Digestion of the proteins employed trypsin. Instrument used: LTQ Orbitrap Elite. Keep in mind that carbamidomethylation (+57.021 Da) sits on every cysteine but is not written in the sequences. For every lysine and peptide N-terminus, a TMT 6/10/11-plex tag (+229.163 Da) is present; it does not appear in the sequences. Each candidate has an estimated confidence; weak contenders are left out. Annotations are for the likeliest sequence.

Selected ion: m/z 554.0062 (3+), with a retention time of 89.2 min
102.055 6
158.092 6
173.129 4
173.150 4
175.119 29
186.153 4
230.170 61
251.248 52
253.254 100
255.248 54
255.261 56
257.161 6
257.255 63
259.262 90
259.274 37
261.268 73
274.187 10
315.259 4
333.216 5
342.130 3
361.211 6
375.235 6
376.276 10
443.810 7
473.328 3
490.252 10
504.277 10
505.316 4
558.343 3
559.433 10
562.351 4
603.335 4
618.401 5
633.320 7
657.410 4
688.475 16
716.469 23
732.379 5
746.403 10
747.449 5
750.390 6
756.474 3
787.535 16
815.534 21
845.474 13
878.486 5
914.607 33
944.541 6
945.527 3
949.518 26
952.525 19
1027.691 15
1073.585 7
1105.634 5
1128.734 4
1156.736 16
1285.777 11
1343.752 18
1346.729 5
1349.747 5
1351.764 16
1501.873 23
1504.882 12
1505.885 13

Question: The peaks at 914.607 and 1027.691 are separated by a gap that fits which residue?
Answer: Spacing 113.084 -> leucine or isoleucine (L/I), residue mass 113.084.

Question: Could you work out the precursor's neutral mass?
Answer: From (m/z − 1.00728) × 3 we get 1658.997 Da.

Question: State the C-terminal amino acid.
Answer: Arginine (R)

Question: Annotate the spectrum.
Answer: 102.055 -> imm(E), 158.092 -> y1-NH3, 175.119 -> y1, 230.170 -> cleaved tag, 257.161 -> y2-NH3, 274.187 -> y2, 375.235 -> y3, 504.277 -> y4, 559.433 -> a1, 633.320 -> y5, 688.475 -> a2, 716.469 -> b2, 746.403 -> y6, 815.534 -> b3, 845.474 -> y7, 914.607 -> b4, 944.541 -> y8, 1027.691 -> b5, 1073.585 -> y9, 1128.734 -> a6, 1156.736 -> b6, 1285.777 -> b7

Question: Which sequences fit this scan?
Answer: KEVVIEETVR, 0.99

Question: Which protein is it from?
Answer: Major vault protein (MGAL_10B032723, A0A8B6C603), residues 207 to 216 (shared; other genes: 2).

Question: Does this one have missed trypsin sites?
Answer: Yes, 1: after K1.

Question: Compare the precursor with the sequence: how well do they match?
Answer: The calculated value is m/z 554.0064, and the resulting error is -0.3 ppm.